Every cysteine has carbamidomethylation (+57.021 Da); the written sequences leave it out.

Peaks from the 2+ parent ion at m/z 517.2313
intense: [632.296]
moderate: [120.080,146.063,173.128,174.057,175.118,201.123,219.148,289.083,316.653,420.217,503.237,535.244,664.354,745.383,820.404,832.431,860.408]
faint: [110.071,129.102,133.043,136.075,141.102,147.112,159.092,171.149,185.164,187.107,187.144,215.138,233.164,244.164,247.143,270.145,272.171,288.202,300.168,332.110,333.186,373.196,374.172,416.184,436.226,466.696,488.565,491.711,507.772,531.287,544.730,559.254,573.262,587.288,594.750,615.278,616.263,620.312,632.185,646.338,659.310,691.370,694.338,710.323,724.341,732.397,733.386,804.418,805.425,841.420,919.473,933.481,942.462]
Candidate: (+42.01)-MDLPDSASR
Confidence: 99%
Alternative assignments: none
Modified residues: acetylation on the N-terminus
Formula: C41H68N12O17S
Species: Homo sapiens
Measured neutral mass: 1032.448 Da
Explained peaks: 146.063 a1, 174.057 b1, 175.118 y1, 289.083 b2, 316.653 y6++, 333.186 y3, 373.196 y7++, 374.172 a3, 420.217 y4, 535.244 y5, 615.278 y6-NH3, 632.296 y6, 745.383 y7, 860.408 y8

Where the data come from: Derived from Homo sapiens. Sample details: material: colon biopsy tissue; clinical group: severe ulcerative colitis; treatment: none (no infliximab history). The peptides come from proteins digested with trypsin. Run on Orbitrap Exploris 480, fragmented with HCD.